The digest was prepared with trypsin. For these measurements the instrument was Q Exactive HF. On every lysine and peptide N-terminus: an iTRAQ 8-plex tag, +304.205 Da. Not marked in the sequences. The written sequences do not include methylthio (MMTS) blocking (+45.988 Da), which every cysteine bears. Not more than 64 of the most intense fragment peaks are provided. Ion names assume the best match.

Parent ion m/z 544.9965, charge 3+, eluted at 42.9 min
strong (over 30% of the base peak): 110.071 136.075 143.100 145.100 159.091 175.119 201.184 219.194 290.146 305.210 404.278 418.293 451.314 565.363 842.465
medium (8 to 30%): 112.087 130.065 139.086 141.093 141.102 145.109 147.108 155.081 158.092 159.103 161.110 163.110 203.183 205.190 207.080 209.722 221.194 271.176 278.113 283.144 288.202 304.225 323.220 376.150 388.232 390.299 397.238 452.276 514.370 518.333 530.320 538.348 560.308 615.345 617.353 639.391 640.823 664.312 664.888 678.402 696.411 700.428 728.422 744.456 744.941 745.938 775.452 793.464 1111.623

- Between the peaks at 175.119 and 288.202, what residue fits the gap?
  Spacing 113.083 -> leucine or isoleucine (L/I), residue mass 113.084.

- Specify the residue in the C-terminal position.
  The residue is arginine (R).

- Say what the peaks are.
  y1 at 175.12, y2 at 288.20, y4 at 514.37, y6 at 744.46, y10++ at 615.35, b1 at 404.28, b7++ at 560.31, y1-NH3 at 158.09, y2-NH3 at 271.18, y9-NH3 at 1111.62, b9-NH3++ at 664.89, immonium R-NH3 at 112.09, intact tag at 305.21

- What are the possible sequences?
  VTPMRTEIIIR - near certain, 99%
Another precursor seems to contribute: IFYNPGTSK (3+, m/z 545.65): y1 at 451.31, y2 at 538.35, b2 at 565.36, y3 at 639.39, b3 at 728.42, y5 at 793.46, b4 at 842.47